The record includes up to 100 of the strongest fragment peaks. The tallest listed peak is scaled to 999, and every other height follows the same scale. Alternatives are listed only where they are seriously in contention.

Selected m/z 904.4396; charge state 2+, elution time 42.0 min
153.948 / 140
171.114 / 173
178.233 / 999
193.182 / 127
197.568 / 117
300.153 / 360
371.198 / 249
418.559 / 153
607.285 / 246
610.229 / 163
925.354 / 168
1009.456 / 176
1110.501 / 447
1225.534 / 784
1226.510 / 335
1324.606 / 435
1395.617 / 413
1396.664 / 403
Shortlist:
1. IGEIAVDTSSGGNPFMGR - 0.90
Modified residues: none | Molecular formula: C76H122N22O27S | Calculated mass: 1806.8570 Da | Explained intensity: 47% | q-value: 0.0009 | Source protein: Uncharacterized protein (I4F81_001363, A0ACC3BMM8) | Residues: 674-691 | Precursor neutral mass: 1806.865 Da | Peptide ends: one end was not made by the enzyme | Order taken from the database: I1-G2, S9-R18
Matched peaks: 1009.456 (y10) | 1110.501 (y11) | 1225.534 (y12) | 1324.606 (y13) | 1395.617 (y14) | 171.114 (b2) | 300.153 (b3)

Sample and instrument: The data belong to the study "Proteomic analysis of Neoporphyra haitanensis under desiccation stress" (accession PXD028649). Species: Pyropia haitanensis. Cleaved with trypsin. The spectra come from Orbitrap Fusion Lumos, and fragmentation was by HCD.